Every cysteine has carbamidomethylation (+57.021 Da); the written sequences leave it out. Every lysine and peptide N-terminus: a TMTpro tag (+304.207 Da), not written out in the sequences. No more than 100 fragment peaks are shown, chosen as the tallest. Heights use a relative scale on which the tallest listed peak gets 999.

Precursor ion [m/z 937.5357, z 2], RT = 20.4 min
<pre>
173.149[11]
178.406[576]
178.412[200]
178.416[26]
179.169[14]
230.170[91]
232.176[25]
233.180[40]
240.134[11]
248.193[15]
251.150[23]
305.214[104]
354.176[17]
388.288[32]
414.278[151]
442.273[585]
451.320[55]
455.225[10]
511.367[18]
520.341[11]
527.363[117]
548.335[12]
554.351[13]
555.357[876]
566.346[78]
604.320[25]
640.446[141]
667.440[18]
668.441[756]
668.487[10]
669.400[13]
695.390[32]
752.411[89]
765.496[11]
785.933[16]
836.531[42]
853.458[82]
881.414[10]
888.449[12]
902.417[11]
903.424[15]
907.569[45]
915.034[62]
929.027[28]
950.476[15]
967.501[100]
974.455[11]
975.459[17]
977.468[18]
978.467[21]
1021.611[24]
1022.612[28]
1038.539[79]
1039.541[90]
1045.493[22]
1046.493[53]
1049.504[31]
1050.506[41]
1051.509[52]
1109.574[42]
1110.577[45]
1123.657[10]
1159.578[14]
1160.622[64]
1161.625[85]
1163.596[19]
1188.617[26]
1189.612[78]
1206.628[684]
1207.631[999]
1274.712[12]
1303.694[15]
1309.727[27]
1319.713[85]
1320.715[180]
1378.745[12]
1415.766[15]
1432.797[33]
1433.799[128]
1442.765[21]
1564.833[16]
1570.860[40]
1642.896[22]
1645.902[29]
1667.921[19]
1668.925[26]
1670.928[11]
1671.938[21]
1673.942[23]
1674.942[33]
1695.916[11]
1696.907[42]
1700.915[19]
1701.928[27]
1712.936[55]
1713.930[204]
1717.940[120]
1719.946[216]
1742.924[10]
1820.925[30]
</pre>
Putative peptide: HLIPAANTGES(fo)K, probability 0.90
Modifications: formylation on S11
Mass error: +0.7 ppm
Intensity explained: 64%
Bonds covered: 11 of 11
From protein: 14-3-3 protein epsilon (YWHAE, P62258)
Protein's organism: Homo sapiens
Measured neutral mass: 1873.057 Da
Matched peaks: internal PAA at 240.13, whole tag at 305.21, internal PAAN at 354.18, a1+ at 414.28, b1+ at 442.27, y1+ at 451.32, internal PAANT at 455.23, a2+ at 527.36, y2-H2O+ at 548.34, b2+ at 555.36, y2+ at 566.35, a3+ at 640.45, b3+ at 668.44, y3+ at 695.39, y4+ at 752.41, b4+ at 765.50, b5+ at 836.53, y5+ at 853.46, b6+ at 907.57, parent-NH3++ at 929.03, y6-NH3+ at 950.48, y6+ at 967.50, b7+ at 1021.61, b7+ iso1 at 1022.61, y7+ at 1038.54, y7+ iso1 at 1039.54, y8+ at 1109.57, y8+ iso1 at 1110.58, y9-H2O+ at 1188.62, y9-NH3+ at 1189.61, y9+ at 1206.63, y9+ iso1 at 1207.63, y10+ at 1319.71, y11-NH3+ at 1415.77, y11+ at 1432.80

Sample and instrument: Origin (species): Homo sapiens. Experimental condition: strain: HCT116; material: cell lysate; extract: soluble fraction after 48-58 °C heat gradient; multiplexed treatments: water control, O-acetyl-ADP-ribose, ADP-ribose, nicotinamide, NAD, AMP (1 mM each). Protein digestion was performed with trypsin. Instrument: Orbitrap Fusion Lumos (fragmentation by HCD).